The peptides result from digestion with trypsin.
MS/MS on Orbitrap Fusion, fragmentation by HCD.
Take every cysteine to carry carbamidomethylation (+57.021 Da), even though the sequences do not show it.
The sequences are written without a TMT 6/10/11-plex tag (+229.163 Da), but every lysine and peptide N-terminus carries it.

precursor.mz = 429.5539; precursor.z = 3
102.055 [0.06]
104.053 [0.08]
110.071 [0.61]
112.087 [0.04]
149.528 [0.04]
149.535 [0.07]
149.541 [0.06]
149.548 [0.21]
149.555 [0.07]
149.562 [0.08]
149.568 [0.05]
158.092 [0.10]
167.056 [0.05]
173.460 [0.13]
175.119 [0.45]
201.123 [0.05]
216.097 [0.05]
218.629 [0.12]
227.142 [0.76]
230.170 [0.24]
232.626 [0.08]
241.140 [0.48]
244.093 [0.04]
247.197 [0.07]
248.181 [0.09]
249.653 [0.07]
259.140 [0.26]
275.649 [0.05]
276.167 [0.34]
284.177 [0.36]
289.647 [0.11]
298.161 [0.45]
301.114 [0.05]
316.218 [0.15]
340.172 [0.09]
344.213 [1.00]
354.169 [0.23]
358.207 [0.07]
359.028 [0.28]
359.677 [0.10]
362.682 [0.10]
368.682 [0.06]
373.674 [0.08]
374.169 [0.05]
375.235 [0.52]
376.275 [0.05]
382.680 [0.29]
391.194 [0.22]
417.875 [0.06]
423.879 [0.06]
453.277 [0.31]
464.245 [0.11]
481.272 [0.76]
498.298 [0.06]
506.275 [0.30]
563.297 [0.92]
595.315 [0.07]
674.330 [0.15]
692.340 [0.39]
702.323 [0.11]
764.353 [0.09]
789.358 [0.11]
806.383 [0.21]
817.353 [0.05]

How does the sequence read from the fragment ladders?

For precursor m/z 429.5539 and charge 3+: neutral mass 1285.640 Da.

y series (read from the C-terminus; start 19.018, water plus a proton):
y1 175.119: +156.101 = R
y2 276.167: +101.048 = T
y3 375.235: +99.068 = V
y4 506.275: +131.040 = M
y5 563.297: +57.022 = G
y6 692.340: +129.043 = E
y7 806.383: +114.043 = N
Final y -> MH+: 480.26 = a mass that would fit H + N, after taking off the terminal +229.16

b ions in order from the N-terminus, measured from a proton (1.007):
b1 344.213: +343.206 = N with the terminal +229.16
b2 481.272: +137.059 = H
b3 595.315: +114.043 = N

For the matched peptide, NHNEGMVTR, the calculated mass is 1285.640 Da.

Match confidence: 0.99
Peak annotations: E immonium = 102.055, M immonium = 104.053, H immonium = 110.071, R-NH3 immonium = 112.087, y1-NH3 = 158.092, y1 = 175.119, internal-VT = 201.123, internal-NE-CO = 216.097, intact tag = 230.170, b2-NH3++ = 232.626, b2++ = 241.140, internal-NE = 244.093, y2-NH3 = 259.140, y2 = 276.167, b3-NH3++ = 289.647, b3++ = 298.161, internal-NEG = 301.114, a1 = 316.218, b1 = 344.213, b4-NH3++ = 354.169, y3-NH3 = 358.207, b4++ = 362.682, y3 = 375.235, b5-NH3++ = 382.680, b5++ = 391.194, precursor-NH3+++ = 423.879, a2 = 453.277, b2-NH3 = 464.245, b2 = 481.272, y4 = 506.275, y5 = 563.297, b3 = 595.315, y6-H2O = 674.330, y6 = 692.340, b5-NH3 = 764.353, y7-NH3 = 789.358, y7 = 806.383